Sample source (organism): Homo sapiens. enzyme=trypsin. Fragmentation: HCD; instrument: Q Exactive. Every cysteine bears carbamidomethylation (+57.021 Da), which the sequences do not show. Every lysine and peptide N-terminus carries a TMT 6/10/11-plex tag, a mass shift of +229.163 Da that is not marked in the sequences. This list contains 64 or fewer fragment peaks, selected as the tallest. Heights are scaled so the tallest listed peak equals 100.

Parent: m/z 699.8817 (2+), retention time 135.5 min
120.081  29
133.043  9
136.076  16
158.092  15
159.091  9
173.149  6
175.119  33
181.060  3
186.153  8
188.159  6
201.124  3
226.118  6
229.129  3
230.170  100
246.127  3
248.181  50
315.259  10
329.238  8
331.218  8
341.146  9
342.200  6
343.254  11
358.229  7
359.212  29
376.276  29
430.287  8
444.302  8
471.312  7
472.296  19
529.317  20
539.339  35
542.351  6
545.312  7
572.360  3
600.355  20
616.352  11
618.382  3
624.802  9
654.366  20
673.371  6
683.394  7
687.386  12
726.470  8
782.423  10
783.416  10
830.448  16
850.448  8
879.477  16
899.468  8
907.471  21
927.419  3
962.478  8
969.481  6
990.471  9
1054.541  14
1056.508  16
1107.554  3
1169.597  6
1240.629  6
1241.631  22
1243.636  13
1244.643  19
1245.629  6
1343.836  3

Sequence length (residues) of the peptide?
The peptide has 11 residues.

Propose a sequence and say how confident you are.
LSGEAYGFVAR - 99%

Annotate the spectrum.
175.119 y1, 783.416 y7, 969.481 y9, 1056.508 y10, 343.254 b1, 430.287 b2, 616.352 b4, 687.386 b5, 850.448 b6, 907.471 b7, 1054.541 b8, 158.092 y1-NH3, 229.129 y2-NH3, 315.259 a1, 879.477 a7, 120.081 immonium F, 136.076 immonium Y, 230.170 intact tag

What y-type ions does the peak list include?
y1, y7, y9 and y10.